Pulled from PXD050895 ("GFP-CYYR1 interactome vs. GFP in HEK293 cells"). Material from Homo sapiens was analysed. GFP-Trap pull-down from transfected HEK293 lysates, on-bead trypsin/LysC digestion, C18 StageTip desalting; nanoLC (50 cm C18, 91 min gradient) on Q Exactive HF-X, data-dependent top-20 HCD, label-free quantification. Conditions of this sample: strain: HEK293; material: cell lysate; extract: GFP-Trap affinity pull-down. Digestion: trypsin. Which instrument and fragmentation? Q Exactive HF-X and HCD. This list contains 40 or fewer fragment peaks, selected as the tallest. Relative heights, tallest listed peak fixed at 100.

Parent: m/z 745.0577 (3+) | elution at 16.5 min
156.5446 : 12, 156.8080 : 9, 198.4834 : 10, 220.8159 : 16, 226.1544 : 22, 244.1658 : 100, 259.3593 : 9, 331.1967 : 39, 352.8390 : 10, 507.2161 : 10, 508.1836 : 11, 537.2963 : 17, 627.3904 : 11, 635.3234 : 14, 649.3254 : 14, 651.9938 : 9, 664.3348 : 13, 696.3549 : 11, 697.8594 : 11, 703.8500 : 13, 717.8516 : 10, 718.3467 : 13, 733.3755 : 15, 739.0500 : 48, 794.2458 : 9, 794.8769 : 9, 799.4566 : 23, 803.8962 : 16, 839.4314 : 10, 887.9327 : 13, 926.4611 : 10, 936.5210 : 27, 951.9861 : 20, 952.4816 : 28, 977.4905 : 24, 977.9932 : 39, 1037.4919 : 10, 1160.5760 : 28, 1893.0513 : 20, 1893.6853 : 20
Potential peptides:
#1 QLGRPASESPHHHTAPAKSPK (probable)
Explained intensity: 62% | Bond coverage: 9 of 20 | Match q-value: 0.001 | Observed mass: 2232.151 Da | Order not shown by the fragments: Q1-E8, P10-H11, T14-A15, P16-A17, P20-K21
Labelled peaks: y2 (244.1658), parent-H2O 3+ (739.0500), y3 (331.1967), b11 (1160.5760), b18 2+ iso1 (952.4816), y9 (936.5210), y8 (799.4566), y2-H2O (226.1544), b18 2+ (951.9861), y10 2+ (537.2963), b15 2+ (803.8962), b12 2+ (649.3254), b17 2+ (887.9327), b13 2+ iso1 (718.3467), y13 2+ (697.8594), y6 (627.3904), b8 (839.4314), b9 (926.4611), b13 2+ (717.8516), b15-H2O 2+ (794.8769)